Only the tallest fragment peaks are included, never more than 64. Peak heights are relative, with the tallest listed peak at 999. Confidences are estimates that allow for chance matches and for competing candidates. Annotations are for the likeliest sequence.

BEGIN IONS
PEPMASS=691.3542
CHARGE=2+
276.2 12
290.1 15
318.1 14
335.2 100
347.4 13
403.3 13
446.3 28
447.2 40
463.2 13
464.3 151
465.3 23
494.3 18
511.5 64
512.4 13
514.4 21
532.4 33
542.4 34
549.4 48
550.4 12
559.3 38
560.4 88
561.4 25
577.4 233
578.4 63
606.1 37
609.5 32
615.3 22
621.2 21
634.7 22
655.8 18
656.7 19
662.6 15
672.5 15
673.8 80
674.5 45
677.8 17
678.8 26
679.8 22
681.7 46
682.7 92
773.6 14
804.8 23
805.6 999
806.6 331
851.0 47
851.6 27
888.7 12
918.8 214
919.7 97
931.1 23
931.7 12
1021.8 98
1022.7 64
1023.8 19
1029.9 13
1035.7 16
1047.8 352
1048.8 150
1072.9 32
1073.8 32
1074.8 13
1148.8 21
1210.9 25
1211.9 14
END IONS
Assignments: 609.5 (y5), 805.6 (y7), 918.8 (y8), 1047.8 (y9), 1210.9 (y10), 606.1 (y10^2+), 634.7 (y11^2+), 335.2 (b3), 464.3 (b4), 577.4 (b5), 1148.8 (b10), 446.3 (b4-H2O), 447.2 (b4-NH3), 559.3 (b5-H2O), 560.4 (b5-NH3), 549.4 (a5), 682.7 (parent-H2O^2+), 465.3 (b4 isotope), 561.4 (b5-NH3 isotope), 578.4 (b5 isotope), 806.6 (y7 isotope), 919.7 (y8 isotope), 1048.8 (y9 isotope), 1211.9 (y10 isotope)
Candidates:
1. NGYEIPVDFLSK, probability 0.99
Molecular formula: C64H96N14O20; Mass error: +1.0 ppm; Matched intensity: 75%; Source protein: Proteasome subunit alpha type (SELMODRAFT_272088, D8T290)

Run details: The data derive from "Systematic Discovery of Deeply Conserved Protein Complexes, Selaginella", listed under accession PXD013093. The analysed material came from Selaginella moellendorffii. Sample conditions: run type: fraction series; material: green tissue; extract: native protein extract, size exclusion chromatography; fraction: SEC fraction 12. Proteins were proteolysed with trypsin. These spectra were measured on Orbitrap Fusion Lumos. Low-resolution MS/MS; allow 0.5 m/z on fragment masses.